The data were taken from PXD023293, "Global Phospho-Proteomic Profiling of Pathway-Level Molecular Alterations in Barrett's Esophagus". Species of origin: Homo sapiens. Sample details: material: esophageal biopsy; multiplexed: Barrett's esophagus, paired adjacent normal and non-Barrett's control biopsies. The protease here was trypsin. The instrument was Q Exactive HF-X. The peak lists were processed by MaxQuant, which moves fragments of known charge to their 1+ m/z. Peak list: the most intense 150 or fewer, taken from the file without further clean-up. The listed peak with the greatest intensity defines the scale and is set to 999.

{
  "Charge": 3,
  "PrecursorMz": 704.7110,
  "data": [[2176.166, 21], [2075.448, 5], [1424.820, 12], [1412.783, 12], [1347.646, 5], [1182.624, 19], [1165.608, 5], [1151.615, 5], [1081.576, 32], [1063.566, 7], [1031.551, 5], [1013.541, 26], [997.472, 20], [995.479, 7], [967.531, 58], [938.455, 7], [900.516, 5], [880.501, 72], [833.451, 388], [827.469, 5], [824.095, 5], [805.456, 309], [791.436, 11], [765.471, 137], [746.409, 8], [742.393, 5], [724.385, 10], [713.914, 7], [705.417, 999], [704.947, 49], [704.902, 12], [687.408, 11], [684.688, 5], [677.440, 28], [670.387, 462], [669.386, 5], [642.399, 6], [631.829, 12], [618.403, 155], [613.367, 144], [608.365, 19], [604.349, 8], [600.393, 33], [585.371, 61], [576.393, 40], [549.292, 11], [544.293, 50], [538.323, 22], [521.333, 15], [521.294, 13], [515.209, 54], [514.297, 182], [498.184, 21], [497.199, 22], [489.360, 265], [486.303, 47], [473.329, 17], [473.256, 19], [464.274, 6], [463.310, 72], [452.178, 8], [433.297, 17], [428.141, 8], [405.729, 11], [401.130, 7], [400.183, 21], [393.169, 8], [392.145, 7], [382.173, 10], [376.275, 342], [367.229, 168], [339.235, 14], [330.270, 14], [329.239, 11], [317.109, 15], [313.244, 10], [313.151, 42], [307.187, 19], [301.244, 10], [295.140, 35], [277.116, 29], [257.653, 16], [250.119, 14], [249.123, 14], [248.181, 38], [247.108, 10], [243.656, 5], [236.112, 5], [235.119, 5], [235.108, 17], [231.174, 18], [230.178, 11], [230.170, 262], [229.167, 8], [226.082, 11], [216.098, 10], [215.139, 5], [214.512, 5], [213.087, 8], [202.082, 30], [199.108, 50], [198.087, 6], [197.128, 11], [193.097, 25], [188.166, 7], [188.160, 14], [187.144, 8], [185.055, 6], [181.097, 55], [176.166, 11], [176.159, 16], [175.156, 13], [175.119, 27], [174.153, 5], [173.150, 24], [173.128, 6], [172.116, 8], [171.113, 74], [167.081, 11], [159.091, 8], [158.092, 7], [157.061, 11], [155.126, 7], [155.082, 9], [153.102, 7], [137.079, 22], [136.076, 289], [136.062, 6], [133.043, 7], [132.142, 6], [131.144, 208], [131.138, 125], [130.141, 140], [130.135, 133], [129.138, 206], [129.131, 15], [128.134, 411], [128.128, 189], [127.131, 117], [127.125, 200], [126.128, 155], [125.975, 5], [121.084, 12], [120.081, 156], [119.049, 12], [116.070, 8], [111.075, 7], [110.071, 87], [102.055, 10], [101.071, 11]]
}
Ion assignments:
mz,ion
376.275,y_1 +K[TMT6plex]
489.360,y_2 +L
618.403,y_3 +E
765.471,y_4 +F
880.501,y_5 +D
967.531,y_6 +S
1081.576,y_7 +N
1182.624,y_8 +T
367.229,b_1 +[TMT6plex]-H
514.297,b_2 +F
257.653,b_2^2
613.367,b_3 +V
307.187,b_3^2
670.387,b_4 +G
833.451,b_5 +Y
1031.551,b_7 +PT
1347.646,b_10 +NSD
600.393,y_3-H2O
1063.566,y_7-H2O
631.829,y_9-NH3^2
1013.541,b_7-H2O
339.235,a_1
486.303,a_2
585.371,a_3
805.456,a_5
171.113,internal PT-CO
181.097,internal PT-H2O
198.087,internal TN-H2O
199.108,internal PT
202.082,internal NS
216.098,internal TN
249.123,internal FE-CO
277.116,internal FE
295.140,internal PTN-H2O
313.151,internal PTN
317.109,internal NSD
392.145,internal DFE
400.183,internal PTNS
515.209,internal PTNSD
102.055,imm. E
110.071,imm. H
120.081,imm. F
136.076,imm. Y
230.170,tag ion
126.128,tag reporter
127.125,tag reporter
127.131,tag reporter
128.128,tag reporter
128.134,tag reporter
129.131,tag reporter
129.138,tag reporter
130.135,tag reporter
130.141,tag reporter
131.138,tag reporter
131.144,tag reporter
111.075,imm. H isotope
121.084,imm. F isotope
132.142,tag reporter isotope
137.079,imm. Y isotope
172.116,internal PT-CO isotope
231.174,tag ion isotope
Proposed peptide: [TMT6plex]-HFVGYPTNSDFELK[TMT6plex]
Assignment confidence: very high
Alternative assignments: none close
Matched intensity: 74% | Backbone bonds with an ion: 13 of 13 | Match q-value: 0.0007 | Order taken from the database: none